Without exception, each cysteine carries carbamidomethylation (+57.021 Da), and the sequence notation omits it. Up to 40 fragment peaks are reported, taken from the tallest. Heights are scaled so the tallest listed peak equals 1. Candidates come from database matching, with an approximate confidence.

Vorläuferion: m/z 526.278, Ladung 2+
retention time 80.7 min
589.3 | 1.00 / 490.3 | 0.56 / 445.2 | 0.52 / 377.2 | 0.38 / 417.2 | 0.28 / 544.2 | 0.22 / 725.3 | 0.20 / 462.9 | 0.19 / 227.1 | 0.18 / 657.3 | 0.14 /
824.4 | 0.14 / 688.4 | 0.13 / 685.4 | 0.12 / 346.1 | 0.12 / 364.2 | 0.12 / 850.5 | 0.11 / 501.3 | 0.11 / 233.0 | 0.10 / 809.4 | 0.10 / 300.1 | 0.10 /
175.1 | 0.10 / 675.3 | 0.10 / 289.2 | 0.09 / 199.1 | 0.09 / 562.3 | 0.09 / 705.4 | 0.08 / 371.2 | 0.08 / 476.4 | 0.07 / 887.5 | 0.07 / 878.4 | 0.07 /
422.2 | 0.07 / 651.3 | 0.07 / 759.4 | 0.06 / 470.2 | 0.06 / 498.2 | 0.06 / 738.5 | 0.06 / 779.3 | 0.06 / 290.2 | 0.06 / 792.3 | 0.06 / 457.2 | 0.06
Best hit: EYAVVLSDR
Confidence: 99%
Modifications: none; Monoisotopic mass: 1050.5346 Da; Intensity explained: 58%; Bonds covered: 7 of 8; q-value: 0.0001; Precursor neutral mass: 1050.541 Da; Order taken from the database: E1-Y2
Ion assignments:
* 175.1 = y1+
* 290.2 = y2+
* 346.1 = b3-H2O+
* 364.2 = b3+
* 371.2 = y7-H2O++
* 377.2 = y3+
* 445.2 = b4-H2O+
* 490.3 = y4+
* 544.2 = b5-H2O+
* 562.3 = b5+
* 589.3 = y5+
* 657.3 = b6-H2O+
* 675.3 = b6+
* 688.4 = y6+
* 759.4 = y7+

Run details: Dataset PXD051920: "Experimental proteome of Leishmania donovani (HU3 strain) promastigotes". This one is from Leishmania donovani. Conditions of this sample: strain: HU3; material: promastigote cells; time: mid-logarithmic growth phase; medium: RPMI with 10% fetal bovine serum and hemin. The protease used was trypsin. Acquisition was done on LTQ Orbitrap Velos. Fragments were measured at unit resolution, so match them within 0.5 m/z.